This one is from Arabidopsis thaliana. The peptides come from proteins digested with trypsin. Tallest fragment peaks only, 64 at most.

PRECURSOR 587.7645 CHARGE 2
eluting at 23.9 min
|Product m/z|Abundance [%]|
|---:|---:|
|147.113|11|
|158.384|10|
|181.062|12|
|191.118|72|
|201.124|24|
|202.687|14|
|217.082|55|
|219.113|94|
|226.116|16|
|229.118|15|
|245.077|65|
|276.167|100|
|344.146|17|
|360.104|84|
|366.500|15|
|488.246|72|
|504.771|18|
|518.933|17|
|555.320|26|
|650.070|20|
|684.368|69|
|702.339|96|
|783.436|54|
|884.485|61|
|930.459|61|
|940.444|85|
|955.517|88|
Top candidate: DEDLDVPDTR, 99%
Chemical formula: C47H75N13O22
Mass error: -0.4 ppm
Matched intensity: 46%
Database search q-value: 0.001
Order not shown by the fragments: D1-E2, D5-V6, P7-D8, T9-R10
Ions assigned: y2 276.167, y4 488.246, y6 702.339, y8 930.459, b2 245.077, b3 360.104, a2 217.082, int(DL-CO) 201.124, int(DL) 229.118, int(DLD) 344.146
Further peaks fit a co-eluting peptide: FAATVESAHLK/2 at m/z 587.32, with y1 147.113, b2 219.113, y6 684.368, y7 783.436, y8 884.485, y9 955.517